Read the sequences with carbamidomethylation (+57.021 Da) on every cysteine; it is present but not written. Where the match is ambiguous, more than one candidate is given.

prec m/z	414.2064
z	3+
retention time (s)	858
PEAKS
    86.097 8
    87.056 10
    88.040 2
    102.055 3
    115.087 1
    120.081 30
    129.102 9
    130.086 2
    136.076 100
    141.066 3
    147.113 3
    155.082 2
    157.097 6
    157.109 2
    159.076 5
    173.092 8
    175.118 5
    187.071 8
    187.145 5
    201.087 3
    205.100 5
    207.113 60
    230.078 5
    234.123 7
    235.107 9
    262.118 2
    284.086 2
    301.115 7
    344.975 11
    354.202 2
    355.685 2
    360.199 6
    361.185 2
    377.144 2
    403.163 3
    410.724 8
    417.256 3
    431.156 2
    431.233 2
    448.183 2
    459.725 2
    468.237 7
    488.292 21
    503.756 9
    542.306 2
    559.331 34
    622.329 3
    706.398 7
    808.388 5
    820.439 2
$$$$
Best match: AYADNFAANRK
Conf.: 0.99
Also possible: none
Mods: none
Elemental formula: C54H81N17O17
Error: -1.8 ppm
Explained intensity: 80%
Backbone bonds with an ion: 8 of 10
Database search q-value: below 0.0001
Stretches of unproven order: A1-Y2, N9-R10
Peaks accounted for:
N immonium: 87.056
D immonium: 88.040
F immonium: 120.081
y(1)-H2O: 129.102
y(1)-NH3: 130.086
Y immonium: 136.076
y(1): 147.113
internal AD-CO: 159.076
internal AD: 187.071
a(2): 207.113
internal DN: 230.078
internal NF-CO: 234.123
b(2): 235.107
internal NF: 262.118
internal ADN: 301.115
internal DNF: 377.144
b(4)-H2O: 403.163
y(7) 2+: 410.724
y(3): 417.256
internal ADNF: 448.183
y(8)-NH3 2+: 459.725
y(8) 2+: 468.237
y(4): 488.292
y(9) 2+: 503.756
y(5)-NH3: 542.306
y(5): 559.331
y(6): 706.398
y(7): 820.439

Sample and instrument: Species sampled: Caulobacter vibrioides. Sample details: strain: NA1000 derivative; material: cells; extract: anti-FLAG co-immunoprecipitation after formaldehyde crosslinking. Cleavage enzyme: trypsin. Instrument: Q Exactive Plus; fragmentation: HCD.